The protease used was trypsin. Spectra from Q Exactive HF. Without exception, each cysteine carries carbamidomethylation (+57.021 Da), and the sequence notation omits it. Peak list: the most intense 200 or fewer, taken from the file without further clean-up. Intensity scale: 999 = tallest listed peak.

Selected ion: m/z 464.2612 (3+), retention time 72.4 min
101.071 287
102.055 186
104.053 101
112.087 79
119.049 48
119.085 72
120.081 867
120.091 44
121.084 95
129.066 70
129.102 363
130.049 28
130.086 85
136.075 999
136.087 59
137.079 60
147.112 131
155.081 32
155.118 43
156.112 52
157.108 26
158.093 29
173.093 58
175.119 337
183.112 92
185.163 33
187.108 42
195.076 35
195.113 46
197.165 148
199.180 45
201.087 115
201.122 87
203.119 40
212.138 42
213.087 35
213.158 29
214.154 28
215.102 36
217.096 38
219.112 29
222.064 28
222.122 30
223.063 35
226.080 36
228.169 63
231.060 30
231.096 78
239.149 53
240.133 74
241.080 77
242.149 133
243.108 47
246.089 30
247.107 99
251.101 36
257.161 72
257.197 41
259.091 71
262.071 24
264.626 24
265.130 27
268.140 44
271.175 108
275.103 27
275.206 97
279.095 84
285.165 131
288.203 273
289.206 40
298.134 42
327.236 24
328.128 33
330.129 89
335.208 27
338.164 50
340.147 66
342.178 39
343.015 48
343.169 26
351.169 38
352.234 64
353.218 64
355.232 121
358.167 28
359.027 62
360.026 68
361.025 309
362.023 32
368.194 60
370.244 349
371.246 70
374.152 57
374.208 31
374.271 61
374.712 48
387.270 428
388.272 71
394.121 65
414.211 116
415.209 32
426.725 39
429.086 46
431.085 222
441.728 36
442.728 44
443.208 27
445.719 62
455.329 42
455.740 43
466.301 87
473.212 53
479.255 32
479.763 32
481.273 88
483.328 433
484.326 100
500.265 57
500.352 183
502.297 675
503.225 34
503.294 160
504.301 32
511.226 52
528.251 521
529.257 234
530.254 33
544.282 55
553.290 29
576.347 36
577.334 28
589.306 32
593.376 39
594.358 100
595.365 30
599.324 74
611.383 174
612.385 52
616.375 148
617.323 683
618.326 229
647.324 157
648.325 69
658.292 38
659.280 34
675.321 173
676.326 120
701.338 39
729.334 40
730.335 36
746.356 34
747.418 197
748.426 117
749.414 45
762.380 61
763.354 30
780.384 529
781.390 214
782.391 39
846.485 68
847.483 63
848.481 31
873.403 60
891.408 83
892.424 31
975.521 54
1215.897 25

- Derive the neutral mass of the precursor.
  Mass (neutral) 1389.762 Da, computed as (m/z − 1.00728) × 3.

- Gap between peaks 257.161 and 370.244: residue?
  Spacing 113.083 -> leucine or isoleucine (L/I), residue mass 113.084.

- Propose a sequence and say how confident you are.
  1. KQLLQYDDVLR, 99%

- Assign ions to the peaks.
  m/z 101.071: immonium Q
m/z 112.087: immonium R-NH3
m/z 120.081: b2-H2O++
m/z 136.075: immonium Y
m/z 137.079: immonium Y iso1
m/z 157.108: y1-H2O
m/z 158.093: y1-NH3
m/z 175.119: y1
m/z 185.163: VL-CO internal
m/z 187.108: DV-CO internal
m/z 213.158: VL internal
m/z 214.154: QL-CO internal
m/z 215.102: DV internal
m/z 231.060: DD internal
m/z 239.149: b2-H2O
m/z 240.133: b2-NH3
m/z 242.149: QL internal
m/z 251.101: YD-CO internal
m/z 257.161: b2
m/z 271.175: y2-NH3
m/z 279.095: YD internal
m/z 288.203: y2
m/z 289.206: y2 iso1
m/z 330.129: DDV internal
m/z 352.234: b3-H2O
m/z 353.218: b3-NH3
m/z 355.232: QLL internal
m/z 370.244: b3
m/z 371.246: b3 iso1
m/z 387.270: y3
m/z 388.272: y3 iso1
m/z 394.121: YDD internal
m/z 445.719: y7-H2O++
m/z 455.329: a4
m/z 466.301: b4-NH3
m/z 483.328: b4
m/z 502.297: y4
m/z 593.376: b5-H2O
m/z 594.358: b5-NH3
m/z 595.365: b5-NH3 iso1
m/z 611.383: b5
m/z 612.385: b5 iso1
m/z 617.323: y5
m/z 618.326: y5 iso1
m/z 762.380: y6-H2O
m/z 763.354: y6-NH3
m/z 780.384: y6
m/z 781.390: y6 iso1
m/z 782.391: y6 iso2
m/z 891.408: y7-NH3